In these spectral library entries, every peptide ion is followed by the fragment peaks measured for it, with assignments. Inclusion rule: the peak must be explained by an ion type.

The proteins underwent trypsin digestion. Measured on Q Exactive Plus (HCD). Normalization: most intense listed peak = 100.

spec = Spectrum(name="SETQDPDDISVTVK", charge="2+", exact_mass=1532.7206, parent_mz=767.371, mz=[101.071, 129.102, 130.086, 147.113, 189.088, 217.082, 300.120, 318.130, 328.114, 345.141, 347.231, 441.197, 533.329, 543.210, 876.464, 973.522, 1088.544, 1317.660], intensity=[9, 35, 15, 34, 23, 44, 6, 11, 7, 40, 18, 8, 17, 7, 12, 100, 32, 8], assignment=["imm(Q)", "y(1)-H2O", "y(1)-NH3", "y(1)", "a(2)", "b(2)", "b(3)-H2O", "b(3)", "DPD internal", "TQD internal", "y(3)", "PDDI internal", "y(5)", "b(5)-H2O", "y(8)", "y(9)", "y(10)", "y(12)"])
Probability correct: 0.99